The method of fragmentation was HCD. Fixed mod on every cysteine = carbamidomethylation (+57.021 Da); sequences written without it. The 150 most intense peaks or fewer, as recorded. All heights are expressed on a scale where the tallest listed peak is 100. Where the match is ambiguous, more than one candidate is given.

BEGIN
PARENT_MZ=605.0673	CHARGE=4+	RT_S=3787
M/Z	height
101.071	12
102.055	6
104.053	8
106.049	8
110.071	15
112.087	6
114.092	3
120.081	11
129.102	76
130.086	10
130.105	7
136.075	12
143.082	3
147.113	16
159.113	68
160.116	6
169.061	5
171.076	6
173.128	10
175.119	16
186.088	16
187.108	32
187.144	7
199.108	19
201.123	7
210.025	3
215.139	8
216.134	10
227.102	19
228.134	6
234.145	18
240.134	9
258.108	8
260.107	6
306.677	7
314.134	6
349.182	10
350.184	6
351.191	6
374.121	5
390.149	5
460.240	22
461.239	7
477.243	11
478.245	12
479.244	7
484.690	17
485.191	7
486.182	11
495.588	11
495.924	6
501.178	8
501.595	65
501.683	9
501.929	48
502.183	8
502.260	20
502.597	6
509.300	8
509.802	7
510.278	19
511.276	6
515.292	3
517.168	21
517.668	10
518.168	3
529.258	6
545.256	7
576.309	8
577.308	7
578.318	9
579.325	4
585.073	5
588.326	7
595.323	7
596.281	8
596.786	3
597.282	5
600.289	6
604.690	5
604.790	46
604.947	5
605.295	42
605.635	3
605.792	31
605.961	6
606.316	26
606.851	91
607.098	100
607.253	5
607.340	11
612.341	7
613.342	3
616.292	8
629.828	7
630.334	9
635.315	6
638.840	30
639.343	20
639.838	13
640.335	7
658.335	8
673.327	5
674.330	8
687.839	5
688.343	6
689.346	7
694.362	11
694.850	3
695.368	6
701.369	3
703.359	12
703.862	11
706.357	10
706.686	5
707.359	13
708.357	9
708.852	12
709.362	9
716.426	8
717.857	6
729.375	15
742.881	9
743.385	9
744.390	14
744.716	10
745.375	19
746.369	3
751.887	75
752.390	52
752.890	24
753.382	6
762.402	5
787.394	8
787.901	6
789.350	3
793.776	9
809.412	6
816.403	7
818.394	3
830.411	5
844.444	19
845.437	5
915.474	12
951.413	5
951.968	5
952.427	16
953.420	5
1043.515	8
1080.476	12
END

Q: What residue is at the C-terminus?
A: Residue: lysine (K).

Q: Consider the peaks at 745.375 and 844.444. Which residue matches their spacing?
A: With a residue mass of 99.068, valine (V) matches the gap of 99.069.

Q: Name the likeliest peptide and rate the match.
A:
1. SVLSKDDVAPESGDTTVKKPESK	very high

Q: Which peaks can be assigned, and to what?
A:
| m/z | ion |
|---|---|
| 147.113 | y1 |
| 234.145 | y2 |
| 460.240 | y4 |
| 588.326 | y5 |
| 716.426 | y6 |
| 509.300 | y9 2+ |
| 595.323 | y11 2+ |
| 638.840 | y12 2+ |
| 703.359 | y13 2+ |
| 751.887 | y14 2+ |
| 501.595 | y14 3+ |
| 787.394 | y15 2+ |
| 951.968 | y18 2+ |
| 744.390 | y21 3+ |
| 187.108 | b2 |
| 745.375 | b7 |
| 844.444 | b8 |
| 915.474 | b9 |
| 129.102 | y1-H2O |
| 130.086 | y1-NH3 |
| 216.134 | y2-H2O |
| 629.828 | y12-H2O 2+ |
| 694.362 | y13-H2O 2+ |
| 694.850 | y13-NH3 2+ |
| 742.881 | y14-H2O 2+ |
| 612.341 | b6-H2O |
| 159.113 | a2 |
| 314.134 | internal-PES |
| 486.182 | internal-PESGD |
| 102.055 | Imm-E |
| 130.105 | y1-H2O 13C |
| 160.116 | a2 13C |
| 461.239 | y4 13C |
| 501.929 | y14 3+ 13C |
| 502.260 | y14 3+ 13C2 |
| 502.597 | y14 3+ 13C3 |
| 509.802 | y9 2+ 13C |
| 613.342 | b6-H2O 13C |
| 630.334 | y12-H2O 2+ 13C |
| 639.343 | y12 2+ 13C |
| 703.862 | y13 2+ 13C |
| 743.385 | y14-H2O 2+ 13C |
| 752.390 | y14 2+ 13C |
| 752.890 | y14 2+ 13C2 |
| 787.901 | y15 2+ 13C |

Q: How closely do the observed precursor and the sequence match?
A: Expected m/z 605.0656; deviation +2.8 ppm.

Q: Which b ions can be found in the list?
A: b2, b7, b8 and b9.

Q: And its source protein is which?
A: Ribosomal L1 domain-containing protein 1 (RSL1D1, O76021), residues 314 to 336.